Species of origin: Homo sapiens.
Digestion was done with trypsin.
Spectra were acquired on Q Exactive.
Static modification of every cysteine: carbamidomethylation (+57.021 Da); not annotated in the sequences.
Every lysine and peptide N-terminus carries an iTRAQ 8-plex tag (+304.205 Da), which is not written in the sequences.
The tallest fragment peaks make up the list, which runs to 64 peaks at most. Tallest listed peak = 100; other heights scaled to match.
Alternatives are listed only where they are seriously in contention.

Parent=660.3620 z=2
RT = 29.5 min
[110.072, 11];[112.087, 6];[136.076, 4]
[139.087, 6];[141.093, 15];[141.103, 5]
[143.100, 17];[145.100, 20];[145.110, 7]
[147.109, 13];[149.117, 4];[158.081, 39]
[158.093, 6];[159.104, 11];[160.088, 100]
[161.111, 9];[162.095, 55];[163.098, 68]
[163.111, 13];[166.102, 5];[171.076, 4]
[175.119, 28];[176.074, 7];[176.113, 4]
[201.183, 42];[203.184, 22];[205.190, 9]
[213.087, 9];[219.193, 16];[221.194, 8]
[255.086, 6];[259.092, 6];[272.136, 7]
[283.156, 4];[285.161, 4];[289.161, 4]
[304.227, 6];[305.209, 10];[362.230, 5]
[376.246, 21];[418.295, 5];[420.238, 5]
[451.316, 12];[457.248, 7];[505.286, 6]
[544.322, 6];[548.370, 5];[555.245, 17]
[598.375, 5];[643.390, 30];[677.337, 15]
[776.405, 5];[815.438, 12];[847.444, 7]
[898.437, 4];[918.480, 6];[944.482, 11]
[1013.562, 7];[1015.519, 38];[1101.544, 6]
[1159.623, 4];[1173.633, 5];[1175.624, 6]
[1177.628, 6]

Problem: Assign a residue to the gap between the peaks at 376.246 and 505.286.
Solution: It works out to 129.040, which fits glutamate (E) (residue mass 129.043).

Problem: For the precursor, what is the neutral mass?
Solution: Neutral mass: 1318.709 Da; formula: (m/z − 1.00728) × 2.

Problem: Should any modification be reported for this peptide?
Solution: Nope.

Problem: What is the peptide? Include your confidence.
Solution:
- AEGDVAALNR, 0.99

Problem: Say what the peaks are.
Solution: 175.12 y1, 289.16 y2, 544.32 y5, 643.39 y6, 815.44 y8, 944.48 y9, 376.25 b1, 505.29 b2, 677.34 b4, 776.41 b5, 847.44 b6, 918.48 b7, 158.09 y1-NH3, 272.14 y2-NH3, 1013.56 b8-H2O, 112.09 imm(R-NH3)

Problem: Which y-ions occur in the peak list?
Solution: y1, y2, y5, y6, y8 and y9.

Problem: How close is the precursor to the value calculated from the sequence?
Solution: Referenced to the computed m/z of 660.3647, the error is -4.0 ppm.